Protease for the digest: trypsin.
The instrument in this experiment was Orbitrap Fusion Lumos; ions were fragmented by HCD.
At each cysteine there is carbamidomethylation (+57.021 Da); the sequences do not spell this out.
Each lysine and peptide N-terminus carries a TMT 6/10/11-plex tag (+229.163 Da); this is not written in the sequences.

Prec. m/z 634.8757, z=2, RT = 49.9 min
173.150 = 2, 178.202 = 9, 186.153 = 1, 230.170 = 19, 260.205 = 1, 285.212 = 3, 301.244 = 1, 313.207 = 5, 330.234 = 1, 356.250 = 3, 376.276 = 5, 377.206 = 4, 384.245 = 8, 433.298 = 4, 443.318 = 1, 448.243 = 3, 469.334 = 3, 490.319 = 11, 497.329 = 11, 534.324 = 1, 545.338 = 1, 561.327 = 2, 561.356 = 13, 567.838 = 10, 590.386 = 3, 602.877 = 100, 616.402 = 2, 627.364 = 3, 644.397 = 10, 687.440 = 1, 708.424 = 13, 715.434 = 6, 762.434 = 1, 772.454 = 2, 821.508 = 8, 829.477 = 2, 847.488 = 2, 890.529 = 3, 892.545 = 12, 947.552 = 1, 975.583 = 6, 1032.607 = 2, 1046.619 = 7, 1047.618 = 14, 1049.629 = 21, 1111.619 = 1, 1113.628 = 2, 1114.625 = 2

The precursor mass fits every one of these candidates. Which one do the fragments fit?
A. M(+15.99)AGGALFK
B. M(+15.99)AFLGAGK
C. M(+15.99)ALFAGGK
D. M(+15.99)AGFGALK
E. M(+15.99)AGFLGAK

M(+15.99)ALFAGGK, listed as C. Count of matched b and y ions: 5 for A, 7 for B, 10 for C, 5 for D and 5 for E.

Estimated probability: 99%
Peak annotations: 376.276 is y1, 433.298 is y2, 490.319 is y3, 561.356 is y4, 708.424 is y5, 821.508 is y6, 892.545 is y7, 377.206 is b1, 448.243 is b2, 561.327 is b3, 384.245 is b2-CH4SO, 497.329 is b3-CH4SO, 644.397 is b4-CH4SO, 715.434 is b5-CH4SO, 772.454 is b6-CH4SO, 829.477 is b7-CH4SO, 602.877 is p-CH4SO^2, 230.170 is intact tag